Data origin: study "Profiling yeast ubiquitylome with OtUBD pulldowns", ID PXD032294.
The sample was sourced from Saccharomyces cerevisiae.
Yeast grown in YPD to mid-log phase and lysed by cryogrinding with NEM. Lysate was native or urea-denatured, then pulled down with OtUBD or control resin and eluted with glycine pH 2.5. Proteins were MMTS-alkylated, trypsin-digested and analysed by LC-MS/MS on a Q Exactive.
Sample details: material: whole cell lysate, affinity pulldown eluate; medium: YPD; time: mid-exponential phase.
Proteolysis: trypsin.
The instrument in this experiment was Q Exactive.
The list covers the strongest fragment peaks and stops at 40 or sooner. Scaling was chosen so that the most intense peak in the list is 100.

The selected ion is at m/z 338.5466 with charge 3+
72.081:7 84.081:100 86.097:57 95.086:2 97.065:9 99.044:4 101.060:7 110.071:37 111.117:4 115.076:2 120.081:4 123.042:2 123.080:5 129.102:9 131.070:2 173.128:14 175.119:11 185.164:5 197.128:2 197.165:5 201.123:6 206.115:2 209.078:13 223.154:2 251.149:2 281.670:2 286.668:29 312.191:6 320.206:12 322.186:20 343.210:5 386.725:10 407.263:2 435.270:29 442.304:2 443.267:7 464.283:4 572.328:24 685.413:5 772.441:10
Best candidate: KISIHIFR (prob. 0.99)
Modifications: none
Molecular formula: C48H80N14O10
Calculated mass: 1012.6182 Da
Precursor mass error: -0.2 ppm
Backbone bonds with an ion: 7 of 7
Protein's organism: Saccharomyces cerevisiae
Residues whose order the peaks leave open: none
Peak labels: 84.081: immonium K-NH3 | 86.097: immonium L/I | 110.071: immonium H | 120.081: immonium F | 173.128: internal IS-CO | 175.119: y1+ | 201.123: internal IS | 223.154: internal IH-CO | 251.149: internal IH | 281.670: b5-NH3++ | 286.668: y4++ | 312.191: b3-NH3+ | 322.186: y2+ | 343.210: y5++ | 386.725: y6++ | 435.270: y3+ | 442.304: b4+ | 443.267: y7++ | 572.328: y4+ | 685.413: y5+ | 772.441: y6+